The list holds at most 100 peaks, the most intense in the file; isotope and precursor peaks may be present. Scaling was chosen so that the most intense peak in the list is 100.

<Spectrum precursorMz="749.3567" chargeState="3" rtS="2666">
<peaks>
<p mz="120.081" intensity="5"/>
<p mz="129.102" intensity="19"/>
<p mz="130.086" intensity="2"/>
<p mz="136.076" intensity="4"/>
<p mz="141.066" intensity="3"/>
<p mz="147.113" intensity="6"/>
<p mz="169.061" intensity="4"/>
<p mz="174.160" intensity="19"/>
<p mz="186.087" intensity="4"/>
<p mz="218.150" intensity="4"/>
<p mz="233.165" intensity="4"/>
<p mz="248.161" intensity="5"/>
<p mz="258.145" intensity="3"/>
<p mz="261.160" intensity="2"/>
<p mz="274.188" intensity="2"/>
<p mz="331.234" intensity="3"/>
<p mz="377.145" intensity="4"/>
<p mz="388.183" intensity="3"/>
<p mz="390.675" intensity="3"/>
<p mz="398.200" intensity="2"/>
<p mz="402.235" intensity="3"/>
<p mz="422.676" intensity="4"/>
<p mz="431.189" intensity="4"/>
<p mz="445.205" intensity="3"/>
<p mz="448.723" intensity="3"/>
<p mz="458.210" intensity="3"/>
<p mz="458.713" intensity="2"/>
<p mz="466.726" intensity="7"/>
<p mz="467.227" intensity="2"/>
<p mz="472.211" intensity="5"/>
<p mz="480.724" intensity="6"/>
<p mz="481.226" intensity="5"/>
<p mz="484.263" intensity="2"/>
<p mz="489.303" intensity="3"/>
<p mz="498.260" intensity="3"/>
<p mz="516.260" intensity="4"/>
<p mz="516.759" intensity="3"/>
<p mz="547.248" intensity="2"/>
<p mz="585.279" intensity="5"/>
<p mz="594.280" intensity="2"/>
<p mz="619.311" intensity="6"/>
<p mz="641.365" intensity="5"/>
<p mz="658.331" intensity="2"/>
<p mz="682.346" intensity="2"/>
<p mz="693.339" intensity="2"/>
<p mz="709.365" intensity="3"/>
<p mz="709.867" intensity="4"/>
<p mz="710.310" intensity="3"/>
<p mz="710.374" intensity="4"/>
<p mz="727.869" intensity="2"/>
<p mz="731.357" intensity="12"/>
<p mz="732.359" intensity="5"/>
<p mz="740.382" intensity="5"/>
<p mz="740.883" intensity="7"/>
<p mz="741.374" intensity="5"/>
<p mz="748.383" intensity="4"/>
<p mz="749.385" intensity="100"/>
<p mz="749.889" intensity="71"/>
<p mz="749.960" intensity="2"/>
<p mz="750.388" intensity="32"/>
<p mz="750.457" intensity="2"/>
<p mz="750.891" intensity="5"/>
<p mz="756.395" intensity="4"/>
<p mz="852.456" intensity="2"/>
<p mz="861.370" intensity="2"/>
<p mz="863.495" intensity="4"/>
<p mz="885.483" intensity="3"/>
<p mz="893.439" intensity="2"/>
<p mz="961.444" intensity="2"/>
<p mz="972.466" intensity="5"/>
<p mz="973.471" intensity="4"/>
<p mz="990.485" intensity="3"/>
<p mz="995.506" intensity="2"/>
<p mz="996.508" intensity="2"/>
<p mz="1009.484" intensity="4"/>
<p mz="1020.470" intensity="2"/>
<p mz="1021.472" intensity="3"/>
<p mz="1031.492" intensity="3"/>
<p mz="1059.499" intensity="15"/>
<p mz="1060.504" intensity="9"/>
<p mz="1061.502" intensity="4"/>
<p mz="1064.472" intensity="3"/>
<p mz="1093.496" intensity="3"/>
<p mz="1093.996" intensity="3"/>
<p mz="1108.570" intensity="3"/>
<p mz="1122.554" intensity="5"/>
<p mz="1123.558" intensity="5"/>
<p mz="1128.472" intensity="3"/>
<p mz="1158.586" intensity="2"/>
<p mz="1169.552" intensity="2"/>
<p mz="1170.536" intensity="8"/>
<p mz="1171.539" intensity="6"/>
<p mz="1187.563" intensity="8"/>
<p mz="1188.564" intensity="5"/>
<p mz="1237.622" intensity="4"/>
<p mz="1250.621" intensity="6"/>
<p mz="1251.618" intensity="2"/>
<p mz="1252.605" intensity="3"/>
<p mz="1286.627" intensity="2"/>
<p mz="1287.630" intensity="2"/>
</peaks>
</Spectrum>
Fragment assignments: 120.081 Imm-F | 129.102 y1-H2O | 130.086 y1-NH3 | 136.076 Imm-Y | 147.113 y1 | 169.061 b2-NH3 | 186.087 b2 | 218.150 y2 | 331.234 y3 | 422.676 b7-NH3++ | 431.189 b7++ | 472.211 b8-NH3++ | 480.724 b8++ | 481.226 b8++ M+1 | 585.279 b10-H2O++ | 594.280 b10++ | 641.365 y5 | 756.395 y6 | 861.370 b7 | 893.439 y15++ | 972.466 y8 | 973.471 y8 M+1 | 995.506 b9-CH4SO | 996.508 b9-CH4SO M+1 | 1059.499 b9 | 1060.504 b9 M+1 | 1061.502 b9 M+2 | 1169.552 b10-H2O | 1170.536 b10-NH3 | 1171.539 b10-NH3 M+1 | 1187.563 b10 | 1188.564 b10 M+1 | 1286.627 y11 | 1287.630 y11 M+1
First choice: ANQM[+15.9949]RPM[+15.9949]VVQSSEDFYLAK
Confidence: high
Runners-up: nothing close
Mods: oxidation on M4 and oxidation on M7 | Molecular formula: C96H152N26O32S2 | Share of listed intensity explained: 28% | Bonds covered: 12 of 18 | Neutral mass: 2245.048 Da

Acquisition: Digestion of the proteins employed trypsin. The instrument in this experiment was Q Exactive HF.